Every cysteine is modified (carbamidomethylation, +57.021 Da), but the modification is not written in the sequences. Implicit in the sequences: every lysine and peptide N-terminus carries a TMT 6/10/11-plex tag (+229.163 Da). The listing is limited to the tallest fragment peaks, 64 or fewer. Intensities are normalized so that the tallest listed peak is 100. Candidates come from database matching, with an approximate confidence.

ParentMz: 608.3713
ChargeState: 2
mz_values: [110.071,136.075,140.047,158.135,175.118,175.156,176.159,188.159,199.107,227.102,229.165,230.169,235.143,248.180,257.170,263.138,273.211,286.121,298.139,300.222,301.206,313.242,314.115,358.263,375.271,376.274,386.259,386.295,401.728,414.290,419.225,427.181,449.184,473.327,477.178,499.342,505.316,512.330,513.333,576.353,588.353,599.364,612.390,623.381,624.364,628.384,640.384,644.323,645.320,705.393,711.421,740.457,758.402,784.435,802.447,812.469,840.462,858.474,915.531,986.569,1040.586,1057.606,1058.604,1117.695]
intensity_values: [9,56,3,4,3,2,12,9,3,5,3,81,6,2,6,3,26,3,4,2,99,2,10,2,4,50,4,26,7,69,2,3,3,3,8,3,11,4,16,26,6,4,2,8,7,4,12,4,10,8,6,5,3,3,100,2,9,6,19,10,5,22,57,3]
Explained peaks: [(376.274, "y1 +K"), (505.316, "y2 +E"), (576.353, "y3 +A"), (705.393, "y4 +E"), (802.447, "y5 +P"), (401.728, "y5++"), (915.531, "y6 +I"), (301.206, "b1 +A"), (414.290, "b2 +I"), (640.384, "b4 +PE"), (711.421, "b5 +A"), (840.462, "b6 +E"), (358.263, "y1-H2O"), (784.435, "y5-H2O"), (273.211, "a1"), (386.295, "a2"), (612.390, "a4"), (812.469, "a6"), (599.364, "precursor-H2O++"), (199.107, "int(PE-CO)"), (227.102, "int(PE)"), (298.139, "int(PEA)"), (427.181, "int(PEAE)"), (230.169, "whole tag")]
Putative peptide: AIPEAEK
Est. probability: 0.99
Alternative assignments: none close
PTMs: only the fixed ones
Chemical formula: C49[13C]8H96N10[15N]2O16
Precursor error: +0.3 ppm
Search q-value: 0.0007
From protein: Polypeptide N-acetylgalactosaminyltransferase (NEMVEDRAFT_v1g21743, A7SG81)
Location: 215-221
Neutral mass: 1214.728 Da
Residues the ladder does not order: none

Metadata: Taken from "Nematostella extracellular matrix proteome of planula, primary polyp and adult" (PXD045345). Sample origin: Nematostella vectensis. Sample details: material: decellularized mesoglea (extracellular matrix). Digestion was done with trypsin. Recorded on Q Exactive.